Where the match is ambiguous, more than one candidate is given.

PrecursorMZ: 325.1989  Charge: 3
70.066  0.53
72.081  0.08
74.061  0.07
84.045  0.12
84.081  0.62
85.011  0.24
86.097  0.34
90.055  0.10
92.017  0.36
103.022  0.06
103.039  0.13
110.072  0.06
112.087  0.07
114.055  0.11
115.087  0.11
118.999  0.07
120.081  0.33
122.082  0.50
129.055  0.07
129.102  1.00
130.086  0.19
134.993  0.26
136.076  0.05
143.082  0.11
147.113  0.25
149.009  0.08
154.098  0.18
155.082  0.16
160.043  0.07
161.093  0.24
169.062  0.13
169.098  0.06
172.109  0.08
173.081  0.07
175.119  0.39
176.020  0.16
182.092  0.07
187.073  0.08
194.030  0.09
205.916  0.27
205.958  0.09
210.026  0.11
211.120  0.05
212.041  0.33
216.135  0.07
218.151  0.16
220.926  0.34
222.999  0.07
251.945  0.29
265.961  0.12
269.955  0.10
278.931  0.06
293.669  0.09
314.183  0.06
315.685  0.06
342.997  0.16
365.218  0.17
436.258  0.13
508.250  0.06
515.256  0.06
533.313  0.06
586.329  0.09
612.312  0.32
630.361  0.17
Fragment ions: y(1) +K at 147.113, y(1)²⁺ at 74.061, y(2) +A at 218.151, y(3) +F at 365.218, y(4) +A at 436.258, y(5) +P at 533.313, y(6) +P at 630.361, y(6)²⁺ at 315.685, b(2) +SK at 216.135, y(1)-H2O at 129.102, y(1)-NH3 at 130.086, immonium P at 70.066, immonium K-NH3 at 84.081, immonium F at 120.081
Putative IDs:
* SKKPPAFAK | very strong
Theoretical neutral mass: 972.5757 Da
Explained intensity: 34%
Protein: Eukaryotic peptide chain release factor GTP-binding subunit (SUP35, P05453)
Residues: 629-637

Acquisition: The study's record names Chlamydomonas reinhardtii and Saccharomyces cerevisiae. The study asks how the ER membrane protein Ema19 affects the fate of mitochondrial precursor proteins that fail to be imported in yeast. Conditions of this sample: material: cell lysate; medium: full medium with 2% glucose; extract: GFP-Trap co-immunoprecipitation, on-bead tryptic digest. Protease used: trypsin. The data come from Q Exactive HF. Peaks come from MaxQuant's processed lists, in which most multiply charged fragments are given as 1+.